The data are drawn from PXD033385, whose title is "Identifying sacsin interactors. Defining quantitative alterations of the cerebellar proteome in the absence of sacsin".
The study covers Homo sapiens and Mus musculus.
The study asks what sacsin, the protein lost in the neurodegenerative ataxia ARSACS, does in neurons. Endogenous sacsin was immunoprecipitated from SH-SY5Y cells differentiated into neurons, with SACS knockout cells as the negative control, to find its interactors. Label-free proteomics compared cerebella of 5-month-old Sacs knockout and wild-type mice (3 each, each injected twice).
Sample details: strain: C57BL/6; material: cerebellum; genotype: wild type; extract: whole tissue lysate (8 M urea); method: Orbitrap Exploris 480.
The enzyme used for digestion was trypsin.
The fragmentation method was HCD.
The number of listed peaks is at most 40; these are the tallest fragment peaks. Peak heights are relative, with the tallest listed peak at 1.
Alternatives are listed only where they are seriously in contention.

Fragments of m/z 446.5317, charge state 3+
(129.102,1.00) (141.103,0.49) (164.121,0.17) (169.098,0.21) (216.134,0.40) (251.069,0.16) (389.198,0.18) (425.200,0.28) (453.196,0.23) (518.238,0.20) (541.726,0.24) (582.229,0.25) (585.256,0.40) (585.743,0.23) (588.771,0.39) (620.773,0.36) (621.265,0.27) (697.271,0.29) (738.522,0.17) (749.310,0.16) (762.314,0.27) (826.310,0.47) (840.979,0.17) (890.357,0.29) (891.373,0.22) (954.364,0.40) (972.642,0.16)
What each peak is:
  453.196 y3 +M[+15.9949]MR
  582.229 y4 +E
  697.271 y5 +D
  826.310 y6 +E
  954.364 y7 +Q
  541.726 y8++ +K
  585.256 y9++ +S
  620.773 y10++ +A
  169.098 b2 +PA
  389.198 y3-CH4SO
  518.238 y4-CH4SO
  762.314 y6-CH4SO
  588.771 y10-CH4SO++
  141.103 a2
  425.200 precursor-CH4SO+++
  216.134 int SK
Top hit: PASKQEDEM[+15.9949]MR [uncertain, 50%]; alternatively PASKQEDEMM[+15.9949]R [uncertain, 50%]
Positional isomers that this scan does not fully resolve.
From protein: Actin-related protein 2/3 complex subunit 3 (Arpc3, Q9JM76)
Organism: Mus musculus
Neutral mass: 1336.573 Da